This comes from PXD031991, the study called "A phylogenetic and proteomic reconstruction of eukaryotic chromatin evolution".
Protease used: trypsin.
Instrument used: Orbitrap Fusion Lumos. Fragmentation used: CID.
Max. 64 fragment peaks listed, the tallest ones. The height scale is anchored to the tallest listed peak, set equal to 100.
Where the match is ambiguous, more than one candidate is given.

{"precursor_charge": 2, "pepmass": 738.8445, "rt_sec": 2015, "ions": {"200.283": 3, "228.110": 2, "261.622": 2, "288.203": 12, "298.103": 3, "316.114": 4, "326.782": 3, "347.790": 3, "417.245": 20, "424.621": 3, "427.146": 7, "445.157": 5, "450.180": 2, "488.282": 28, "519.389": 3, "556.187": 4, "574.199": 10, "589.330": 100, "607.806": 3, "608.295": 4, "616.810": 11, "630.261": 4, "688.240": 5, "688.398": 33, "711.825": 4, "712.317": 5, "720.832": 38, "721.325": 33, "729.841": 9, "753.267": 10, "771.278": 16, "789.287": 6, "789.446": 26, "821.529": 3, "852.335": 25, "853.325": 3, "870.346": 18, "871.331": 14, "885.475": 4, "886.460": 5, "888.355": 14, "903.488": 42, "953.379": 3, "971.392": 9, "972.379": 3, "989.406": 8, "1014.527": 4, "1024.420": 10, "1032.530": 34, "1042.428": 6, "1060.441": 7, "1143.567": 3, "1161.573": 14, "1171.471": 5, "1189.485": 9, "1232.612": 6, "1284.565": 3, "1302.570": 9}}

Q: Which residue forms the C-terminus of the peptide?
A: R (arginine).

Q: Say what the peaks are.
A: y(2) (288.20) | y(3) (417.25) | y(4) (488.28) | y(5) (589.33) | y(6) (688.40) | y(7) (789.45) | y(8) (903.49) | y(9) (1032.53) | y(10) (1161.57) | y(11) (1232.61) | y(11)++ (616.81) | b(3) (316.11) | b(4) (445.16) | b(5) (574.20) | b(6) (688.24) | b(7) (789.29) | b(8) (888.36) | b(9) (989.41) | b(10) (1060.44) | b(11) (1189.49) | b(12) (1302.57) | y(8)-H2O (885.48) | y(8)-NH3 (886.46) | y(9)-H2O (1014.53) | y(10)-H2O (1143.57) | y(11)-H2O++ (607.81) | y(11)-NH3++ (608.30) | b(3)-H2O (298.10) | b(4)-H2O (427.15) | b(5)-H2O (556.19) | b(7)-H2O (771.28) | b(8)-H2O (870.35) | b(8)-NH3 (871.33) | b(9)-H2O (971.39) | b(9)-NH3 (972.38) | b(10)-H2O (1042.43) | b(11)-H2O (1171.47) | b(12)-H2O (1284.57) | p-H2O++ (729.84)

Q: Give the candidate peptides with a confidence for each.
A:
1. EDAEENTVTAEIR (confidence 99%)

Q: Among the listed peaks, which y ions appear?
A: y2, y3, y4, y5, y6, y7, y8, y9, y10 and y11.

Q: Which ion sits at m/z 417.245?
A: m/z 417.245 = y(3); the last 3 residues (EIR), charge 1+.